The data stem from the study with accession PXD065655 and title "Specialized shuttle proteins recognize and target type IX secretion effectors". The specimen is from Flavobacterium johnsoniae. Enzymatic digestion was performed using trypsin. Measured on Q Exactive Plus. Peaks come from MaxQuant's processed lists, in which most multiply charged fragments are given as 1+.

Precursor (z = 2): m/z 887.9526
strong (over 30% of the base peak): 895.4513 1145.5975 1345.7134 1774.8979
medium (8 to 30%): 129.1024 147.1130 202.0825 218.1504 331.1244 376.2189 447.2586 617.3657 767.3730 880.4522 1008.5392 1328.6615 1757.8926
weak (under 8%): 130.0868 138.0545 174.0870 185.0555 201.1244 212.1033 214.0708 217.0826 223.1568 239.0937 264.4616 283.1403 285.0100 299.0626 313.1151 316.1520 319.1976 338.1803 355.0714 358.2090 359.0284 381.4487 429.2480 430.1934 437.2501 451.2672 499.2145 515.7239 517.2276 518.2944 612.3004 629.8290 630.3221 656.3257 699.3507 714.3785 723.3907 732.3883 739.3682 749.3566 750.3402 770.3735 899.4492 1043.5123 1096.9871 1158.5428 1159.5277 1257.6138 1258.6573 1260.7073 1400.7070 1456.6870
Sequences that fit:
* NSEVSLHIYDVAAGTAK, 99%
Modified residues: none
Precursor mass error: +0.5 ppm
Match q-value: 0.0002
Taxon: Flavobacterium johnsoniae
Neutral mass: 1773.891 Da
Residues whose order the peaks leave open: N1-S2
Explained peaks: 147.1130 (y1), 218.1504 (y2), 319.1976 (y3), 376.2189 (y4), 447.2586 (y5), 518.2944 (y6), 617.3657 (y7), 732.3883 (y8), 895.4513 (y9), 1008.5392 (y10), 1145.5975 (y11), 1345.7134 (y13), 202.0825 (b2), 331.1244 (b3), 430.1934 (b4), 517.2276 (b5), 767.3730 (b7), 880.4522 (b8), 1043.5123 (b9), 1158.5428 (b10), 1257.6138 (b11), 1328.6615 (b12), 129.1024 (y1-18), 130.0868 (y1-17), 201.1244 (y2-17), 358.2090 (y4-18), 429.2480 (y5-18), 714.3785 (y8-18), 185.0555 (b2-17), 313.1151 (b3-18), 499.2145 (b5-18), 612.3004 (b6-18), 749.3566 (b7-18), 750.3402 (b7-17), 770.3735 (b15-18(2+)), 174.0870 (a2), 1774.8979 (p), 217.0826 (int SE), 316.1520 (int SEV), 338.1803 (int SLH), 437.2501 (int VSLH), 451.2672 (int SLHI)